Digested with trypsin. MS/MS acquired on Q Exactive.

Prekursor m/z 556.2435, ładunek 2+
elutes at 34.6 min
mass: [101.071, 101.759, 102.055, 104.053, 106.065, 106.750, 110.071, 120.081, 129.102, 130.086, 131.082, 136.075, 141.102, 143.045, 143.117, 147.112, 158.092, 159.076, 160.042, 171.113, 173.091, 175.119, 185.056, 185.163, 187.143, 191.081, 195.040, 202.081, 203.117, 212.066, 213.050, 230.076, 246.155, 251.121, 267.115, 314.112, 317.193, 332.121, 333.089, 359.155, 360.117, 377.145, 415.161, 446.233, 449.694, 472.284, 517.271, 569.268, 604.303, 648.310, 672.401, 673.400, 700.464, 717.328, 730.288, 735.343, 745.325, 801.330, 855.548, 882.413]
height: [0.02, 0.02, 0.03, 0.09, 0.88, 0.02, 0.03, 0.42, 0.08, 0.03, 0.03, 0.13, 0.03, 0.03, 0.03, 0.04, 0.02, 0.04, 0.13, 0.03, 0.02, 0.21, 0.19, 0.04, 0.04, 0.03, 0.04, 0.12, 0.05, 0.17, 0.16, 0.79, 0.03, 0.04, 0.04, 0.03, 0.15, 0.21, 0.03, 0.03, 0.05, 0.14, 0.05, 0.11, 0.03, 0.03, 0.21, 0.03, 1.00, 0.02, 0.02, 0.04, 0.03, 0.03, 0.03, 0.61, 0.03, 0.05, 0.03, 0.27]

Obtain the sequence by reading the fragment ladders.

The neutral mass of the precursor (m/z 556.2435, 2+) is 1110.472 Da.

y ions in order from the C-terminus, measured from water plus a proton (19.018):
y1 175.119: +156.101 = R
y2 246.155: +71.036 = A
y3 317.193: +71.038 = A
y4 446.233: +129.040 = E
y5 517.271: +71.038 = A
y6 604.303: +87.032 = S
y7 735.343: +131.040 = M
y8 882.413: +147.070 = F
From the final y ion to the full peptide (MH+): 229.07 = a gap consistent with D + N

From the N-terminus, the b series, with one proton (1.007) as its origin:
b2 230.076: +229.069 = a gap consistent with D + N
b3 377.145: +147.069 = F

So far the sequence reads {229.069}FMSAEAAR, with masses in place of the unread parts.

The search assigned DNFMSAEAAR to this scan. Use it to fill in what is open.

The gap of 229.069 is DN, calculated 229.070.
Calculated mass 1110.476 Da; observed 1110.472 Da.

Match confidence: very strong
Annotated peaks: immonium E at 102.055, immonium M at 104.053, immonium F at 120.081, internal-SA-CO at 131.082, y1-NH3 at 158.092, internal-SA at 159.076, y1 at 175.119, a2 at 202.081, b2-H2O at 212.066, b2-NH3 at 213.050, b2 at 230.076, y2 at 246.155, y3 at 317.193, internal-SAEA at 359.155, b3-NH3 at 360.117, b3 at 377.145, y4 at 446.233, y5 at 517.271, y6 at 604.303, y7-H2O at 717.328, y7 at 735.343, y8 at 882.413